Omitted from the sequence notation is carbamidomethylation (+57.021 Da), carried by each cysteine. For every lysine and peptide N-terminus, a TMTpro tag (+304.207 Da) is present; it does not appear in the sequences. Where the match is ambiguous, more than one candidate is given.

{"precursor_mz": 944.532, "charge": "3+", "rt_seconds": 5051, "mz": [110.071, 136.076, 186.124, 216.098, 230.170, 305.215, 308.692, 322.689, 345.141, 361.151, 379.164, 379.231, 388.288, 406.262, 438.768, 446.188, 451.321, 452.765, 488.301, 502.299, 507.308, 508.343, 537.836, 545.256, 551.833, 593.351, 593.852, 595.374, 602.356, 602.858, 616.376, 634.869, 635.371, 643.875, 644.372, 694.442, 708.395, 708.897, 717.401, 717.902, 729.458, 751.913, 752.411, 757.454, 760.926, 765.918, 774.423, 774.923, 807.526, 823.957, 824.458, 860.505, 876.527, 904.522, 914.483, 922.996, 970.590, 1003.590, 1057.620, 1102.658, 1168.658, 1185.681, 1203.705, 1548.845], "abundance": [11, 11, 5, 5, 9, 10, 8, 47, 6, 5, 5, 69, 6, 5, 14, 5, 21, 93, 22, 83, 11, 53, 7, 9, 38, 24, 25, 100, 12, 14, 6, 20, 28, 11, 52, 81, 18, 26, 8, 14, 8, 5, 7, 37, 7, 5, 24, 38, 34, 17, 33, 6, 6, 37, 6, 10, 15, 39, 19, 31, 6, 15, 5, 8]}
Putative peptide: TTHLFVVTTENVQSYIVSGK
Posterior probability: 99%
Alternative assignments: -
Chemical formula: C116[13C]14H209N27[15N]4O38
Theoretical neutral mass: 2830.5726 Da
Backbone bonds with an ion: 18 of 19
Neutral mass: 2830.574 Da
Residues the ladder does not order: T9-E10
Labelled peaks: 110.071: imm H, 136.076: imm Y, 216.098: internal QS, 305.215: intact tag, 322.689: b3²⁺, 345.141: internal TEN, 361.151: internal QSY-H2O, 379.164: internal QSY, 379.231: b4²⁺, 406.262: b1, 446.188: internal TTEN, 451.321: y1, 452.765: b5²⁺, 502.299: b6²⁺, 507.308: b2, 508.343: y2, 551.833: b7²⁺, 595.374: y3, 602.356: b8²⁺, 602.858: b8²⁺ 13C, 616.376: a3, 643.875: b9-H2O²⁺, 644.372: b3, 694.442: y4, 708.395: b10-H2O²⁺, 708.897: b10-H2O²⁺ 13C, 717.401: b10²⁺, 717.902: b10²⁺ 13C, 729.458: a4, 757.454: b4, 774.423: b11²⁺, 774.923: b11²⁺ 13C, 807.526: y5, 823.957: b12²⁺, 824.458: b12²⁺ 13C, 876.527: a5, 904.522: b5, 922.996: b14-NH3²⁺, 970.590: y6, 1003.590: b6, 1057.620: y7, 1102.658: b7, 1168.658: y8-NH3, 1185.681: y8, 1203.705: b8

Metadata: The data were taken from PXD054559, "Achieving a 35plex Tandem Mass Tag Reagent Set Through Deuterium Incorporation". The sample originates from Homo sapiens. The proteins had been digested by trypsin. Fragmentation was carried out by HCD.